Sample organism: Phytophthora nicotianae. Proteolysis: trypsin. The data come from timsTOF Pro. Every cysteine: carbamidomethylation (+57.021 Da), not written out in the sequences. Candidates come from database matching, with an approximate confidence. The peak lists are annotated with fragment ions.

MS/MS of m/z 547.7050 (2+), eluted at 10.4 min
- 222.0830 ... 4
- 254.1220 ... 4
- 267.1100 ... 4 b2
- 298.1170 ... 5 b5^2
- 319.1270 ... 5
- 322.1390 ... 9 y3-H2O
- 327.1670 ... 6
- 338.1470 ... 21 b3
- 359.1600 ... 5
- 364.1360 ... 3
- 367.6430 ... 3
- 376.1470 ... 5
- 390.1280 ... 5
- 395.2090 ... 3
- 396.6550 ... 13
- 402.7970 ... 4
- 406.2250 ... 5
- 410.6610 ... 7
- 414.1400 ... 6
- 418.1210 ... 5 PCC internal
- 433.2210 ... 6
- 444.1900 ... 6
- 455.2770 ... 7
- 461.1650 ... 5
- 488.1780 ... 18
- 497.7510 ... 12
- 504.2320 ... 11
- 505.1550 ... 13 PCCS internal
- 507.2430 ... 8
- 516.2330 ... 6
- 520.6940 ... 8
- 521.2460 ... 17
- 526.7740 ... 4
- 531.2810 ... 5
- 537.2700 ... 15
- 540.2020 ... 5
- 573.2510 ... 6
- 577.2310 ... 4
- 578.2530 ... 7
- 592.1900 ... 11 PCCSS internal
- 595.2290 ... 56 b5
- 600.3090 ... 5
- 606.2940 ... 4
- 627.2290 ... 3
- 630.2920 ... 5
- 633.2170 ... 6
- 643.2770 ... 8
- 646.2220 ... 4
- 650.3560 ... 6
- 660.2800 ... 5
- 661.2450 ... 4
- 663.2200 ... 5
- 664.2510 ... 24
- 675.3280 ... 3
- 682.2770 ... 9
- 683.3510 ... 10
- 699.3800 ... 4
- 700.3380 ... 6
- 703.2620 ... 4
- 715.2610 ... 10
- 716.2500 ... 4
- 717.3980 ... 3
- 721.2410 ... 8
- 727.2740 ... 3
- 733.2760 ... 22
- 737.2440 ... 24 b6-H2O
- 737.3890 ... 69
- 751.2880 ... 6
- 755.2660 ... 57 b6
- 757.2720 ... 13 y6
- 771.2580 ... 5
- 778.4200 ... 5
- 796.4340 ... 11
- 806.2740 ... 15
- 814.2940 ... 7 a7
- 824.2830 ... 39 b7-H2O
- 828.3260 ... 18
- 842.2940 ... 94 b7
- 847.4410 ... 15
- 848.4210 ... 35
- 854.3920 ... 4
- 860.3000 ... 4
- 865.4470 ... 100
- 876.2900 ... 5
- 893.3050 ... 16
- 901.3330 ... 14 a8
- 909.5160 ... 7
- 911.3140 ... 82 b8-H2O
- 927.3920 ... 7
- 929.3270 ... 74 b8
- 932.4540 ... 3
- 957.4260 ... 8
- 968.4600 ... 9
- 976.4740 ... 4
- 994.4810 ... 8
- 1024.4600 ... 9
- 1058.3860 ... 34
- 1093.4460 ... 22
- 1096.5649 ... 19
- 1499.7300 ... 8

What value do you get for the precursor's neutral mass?
It comes to 1093.395 Da, via (m/z − 1.00728) × 2.

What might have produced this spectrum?
EHAPCCSSF
Estimated probability: 99%

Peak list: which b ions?
b2, b3, b5, b6, b7 and b8.

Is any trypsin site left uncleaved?
None present.